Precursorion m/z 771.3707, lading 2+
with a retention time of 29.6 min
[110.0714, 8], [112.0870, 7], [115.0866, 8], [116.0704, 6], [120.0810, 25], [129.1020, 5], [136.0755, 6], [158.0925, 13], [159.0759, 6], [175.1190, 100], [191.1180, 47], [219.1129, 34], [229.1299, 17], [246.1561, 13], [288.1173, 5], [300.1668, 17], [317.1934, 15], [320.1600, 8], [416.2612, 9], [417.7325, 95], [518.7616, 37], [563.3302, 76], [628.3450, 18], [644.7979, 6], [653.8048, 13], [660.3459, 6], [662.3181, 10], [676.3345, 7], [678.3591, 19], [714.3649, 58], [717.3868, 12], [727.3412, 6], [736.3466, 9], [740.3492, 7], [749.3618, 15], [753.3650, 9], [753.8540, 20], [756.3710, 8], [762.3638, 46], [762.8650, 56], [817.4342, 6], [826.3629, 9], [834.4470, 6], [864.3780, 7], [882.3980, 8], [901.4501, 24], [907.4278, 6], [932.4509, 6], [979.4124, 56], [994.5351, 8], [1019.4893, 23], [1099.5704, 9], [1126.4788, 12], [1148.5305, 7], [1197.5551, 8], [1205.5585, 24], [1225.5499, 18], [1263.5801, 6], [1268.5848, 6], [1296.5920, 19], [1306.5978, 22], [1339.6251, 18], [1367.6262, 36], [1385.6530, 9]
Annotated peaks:
175.1190  y1+
417.7325  y7++
563.3302  y5+
762.8650  parent-NH3++
979.4124  b9+
191.1180  a2+
762.3638  parent-H2O++
518.7616  y9++
1367.6262  b13+
219.1129  b2+
120.0810  imm(F)
1205.5585  y11-NH3+
1019.4893  y9-NH3+
1306.5978  y12-NH3+
678.3591  y6+
1296.5920  b12+
1339.6251  a13+
1225.5499  b11+
229.1299  y2-NH3+
300.1668  y3-NH3+
317.1934  y3+
158.0925  y1-NH3+
653.8048  y12-NH3++
246.1561  y2+
1126.4788  b10+
662.3181  y12++
416.2612  y4+
1197.5551  a11+
320.1600  b3+
112.0870  imm(R-NH3)
864.3780  b8+
1148.5305  y10-NH3+
727.3412  y13-NH3++
159.0759  int. TG
932.4509  y8-NH3+
1268.5848  a12+
817.4342  y7-NH3+
660.3459  y6-H2O+
288.1173  int. TGE
Top hit: AFTGESDRDFVAAR
ID confidence: near certain, 99%
Modified residues: none | Formula: C66H100N20O23 | Mass error: -0.1 ppm | Matched intensity: 77% | Bond coverage: 10 of 13 | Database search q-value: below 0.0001 | Species: Frankia alni

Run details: Sample species: Frankia alni ACN14a. Digestion of the proteins employed trypsin. Acquisition instrument: Q Exactive.